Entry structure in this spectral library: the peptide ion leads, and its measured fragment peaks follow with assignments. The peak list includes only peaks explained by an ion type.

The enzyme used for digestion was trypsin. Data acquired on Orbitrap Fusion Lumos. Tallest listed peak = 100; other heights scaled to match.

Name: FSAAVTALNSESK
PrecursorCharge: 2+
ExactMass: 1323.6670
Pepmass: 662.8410
#mz	norm. int. (%)	label
129.102	11	y1-H2O
147.113	9	y1
159.076	4	int(SA)
202.083	5	int(NS)
207.113	17	a2
217.097	31	b2-H2O
230.113	13	int(SAA)
234.145	15	y2
235.108	11	b2
272.162	4	int(AVT)
288.134	40	b3-H2O
306.145	23	b3
329.183	5	int(SAAV)
345.176	5	y3-H2O
349.188	5	a4
377.182	16	b4
450.220	15	y4
547.233	6	y5-NH3
564.263	26	y5
677.345	26	y6
748.380	31	y7
831.418	8	y8-H2O
849.431	100	y8
948.499	39	y9
1019.538	20	y10
1090.576	29	y11
1160.564	4	b12-H2O
1177.601	11	y12
//
Confidence: 0.99